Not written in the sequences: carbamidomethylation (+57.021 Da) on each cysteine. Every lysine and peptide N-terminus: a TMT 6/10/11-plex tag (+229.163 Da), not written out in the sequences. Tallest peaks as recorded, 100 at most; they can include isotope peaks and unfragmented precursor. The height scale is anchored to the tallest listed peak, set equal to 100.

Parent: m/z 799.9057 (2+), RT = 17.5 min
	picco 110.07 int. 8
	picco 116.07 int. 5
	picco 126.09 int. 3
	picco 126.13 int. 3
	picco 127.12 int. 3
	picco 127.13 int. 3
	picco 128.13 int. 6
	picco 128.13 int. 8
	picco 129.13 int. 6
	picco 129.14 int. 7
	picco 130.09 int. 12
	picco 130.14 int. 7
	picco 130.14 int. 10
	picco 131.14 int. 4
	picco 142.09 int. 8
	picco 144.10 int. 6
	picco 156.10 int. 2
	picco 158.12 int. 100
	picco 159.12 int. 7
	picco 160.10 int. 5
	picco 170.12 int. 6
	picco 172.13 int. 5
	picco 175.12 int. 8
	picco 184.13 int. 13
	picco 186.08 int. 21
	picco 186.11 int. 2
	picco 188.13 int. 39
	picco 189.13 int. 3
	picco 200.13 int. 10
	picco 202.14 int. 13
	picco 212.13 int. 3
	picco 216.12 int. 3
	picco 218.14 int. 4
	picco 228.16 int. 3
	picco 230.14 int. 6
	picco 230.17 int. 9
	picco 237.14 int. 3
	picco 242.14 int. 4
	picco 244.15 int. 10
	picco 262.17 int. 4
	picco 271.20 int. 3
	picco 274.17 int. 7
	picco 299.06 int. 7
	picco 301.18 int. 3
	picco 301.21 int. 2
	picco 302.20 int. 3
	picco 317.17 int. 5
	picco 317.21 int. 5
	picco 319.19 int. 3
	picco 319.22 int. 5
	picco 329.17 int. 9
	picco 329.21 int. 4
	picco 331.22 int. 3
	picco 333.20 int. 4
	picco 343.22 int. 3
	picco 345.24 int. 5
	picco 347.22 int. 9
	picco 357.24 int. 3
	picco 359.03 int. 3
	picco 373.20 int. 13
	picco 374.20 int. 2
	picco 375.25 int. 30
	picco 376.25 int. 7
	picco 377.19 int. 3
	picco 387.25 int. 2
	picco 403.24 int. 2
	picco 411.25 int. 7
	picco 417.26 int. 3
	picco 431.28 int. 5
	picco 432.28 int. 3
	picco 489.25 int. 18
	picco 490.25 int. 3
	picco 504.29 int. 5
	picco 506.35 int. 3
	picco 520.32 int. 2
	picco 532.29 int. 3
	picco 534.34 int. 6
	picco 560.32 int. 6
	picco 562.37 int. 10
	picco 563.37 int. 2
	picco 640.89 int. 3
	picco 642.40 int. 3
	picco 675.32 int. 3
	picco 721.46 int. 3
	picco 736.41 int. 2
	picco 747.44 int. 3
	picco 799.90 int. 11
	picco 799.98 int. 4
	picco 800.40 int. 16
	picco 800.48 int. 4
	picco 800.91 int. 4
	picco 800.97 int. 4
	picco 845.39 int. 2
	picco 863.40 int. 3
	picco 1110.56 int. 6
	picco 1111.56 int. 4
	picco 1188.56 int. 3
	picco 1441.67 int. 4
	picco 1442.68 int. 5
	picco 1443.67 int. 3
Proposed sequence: SGDGESTPVEHVR (highly likely, 90%)
Mods: only the fixed ones | Chemical formula: C63[13C]4H108N19[15N]O25 | Mass error: +4.3 ppm | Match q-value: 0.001 | Order not fixed by the main ion series: G2-D3, G4-E5, S6-T7, P8-E10, H11-V12
Ion assignments: 489.25 = b3 | 800.40 = prec++ M+1 | 799.90 = prec++ | 130.14 = reporter ion | 230.17 = tag ion | 128.13 = reporter ion | 175.12 = y1 | 110.07 = imm H | 129.14 = reporter ion | 411.25 = y3 | 130.14 = reporter ion | 128.13 = reporter ion | 129.13 = reporter ion | 1110.56 = y10 | 317.21 = b1 | 131.14 = reporter ion | 1111.56 = y10 M+1 | 127.12 = reporter ion | 675.32 = b5 | 127.13 = reporter ion | 126.13 = reporter ion | 1188.56 = b10 | 490.25 = b3 M+1 | 863.40 = b7 | 845.39 = b7-H2O | 736.41 = y6

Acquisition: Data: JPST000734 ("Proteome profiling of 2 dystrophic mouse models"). Sample origin: Mus musculus. Sample conditions: strain: C57BL/6 background; material: tibialis anterior muscle; health: mixed: healthy and Duchenne muscular dystrophy models; time: 16 weeks of age; multiplexed genotypes: wild type, mdx, mdx52 (3 mice each); fraction: IEF fraction 56. Digestion protease: trypsin. Acquisition: HCD on Q Exactive.